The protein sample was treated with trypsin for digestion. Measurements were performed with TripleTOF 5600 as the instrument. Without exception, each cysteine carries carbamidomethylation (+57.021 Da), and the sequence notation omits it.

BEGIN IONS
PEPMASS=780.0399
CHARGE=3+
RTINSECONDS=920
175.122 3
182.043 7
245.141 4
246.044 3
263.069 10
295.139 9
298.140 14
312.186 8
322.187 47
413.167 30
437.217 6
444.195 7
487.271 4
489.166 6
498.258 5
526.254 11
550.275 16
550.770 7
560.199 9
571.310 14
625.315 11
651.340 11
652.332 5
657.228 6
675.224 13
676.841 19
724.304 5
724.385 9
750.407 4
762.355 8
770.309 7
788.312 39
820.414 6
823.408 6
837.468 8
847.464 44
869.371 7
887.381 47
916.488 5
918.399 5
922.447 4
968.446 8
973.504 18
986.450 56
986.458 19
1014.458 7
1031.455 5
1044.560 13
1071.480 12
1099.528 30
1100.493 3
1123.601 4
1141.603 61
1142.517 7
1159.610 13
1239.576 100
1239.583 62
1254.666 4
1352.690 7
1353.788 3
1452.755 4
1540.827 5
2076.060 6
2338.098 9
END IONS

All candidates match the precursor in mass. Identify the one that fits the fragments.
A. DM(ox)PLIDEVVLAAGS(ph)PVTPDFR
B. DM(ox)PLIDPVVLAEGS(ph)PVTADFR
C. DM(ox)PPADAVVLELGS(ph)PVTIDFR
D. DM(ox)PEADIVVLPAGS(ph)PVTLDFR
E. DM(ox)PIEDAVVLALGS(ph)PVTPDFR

Option D, DM(ox)PEADIVVLPAGS(ph)PVTLDFR. Matched b and y fragment ions: 6 for A, 5 for B, 10 for C, 20 for D and 11 for E.

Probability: 99%
Peak identities: y_1 = 175.122, b_2 = 263.069, internal PEA = 298.140, y_2 = 322.187, internal PEAD = 413.167, y_3 = 437.217, b_4 = 489.166, b_5 = 560.199, y_11-H3PO4(2+) = 571.310, internal PEADIV = 625.315, y_5 = 651.340, b_6-H2O = 657.228, b_6 = 675.224, y_12(2+) = 676.841, y_6 = 750.407, b_7-H2O = 770.309, b_7 = 788.312, y_7 = 847.464, b_8-H2O = 869.371, b_8 = 887.381, y_8-H3PO4 = 916.488, b_9-CH4SO = 922.447, b_9-H2O = 968.446, y_9-H3PO4 = 973.504, b_9 = 986.450, y_8 = 1014.458, y_10-H3PO4 = 1044.560, y_9 = 1071.480, b_10 = 1099.528, y_11-H3PO4 = 1141.603, y_10 = 1142.517, y_11 = 1239.576, y_12-H3PO4 = 1254.666, y_19 = 2076.060, precursor = 2338.098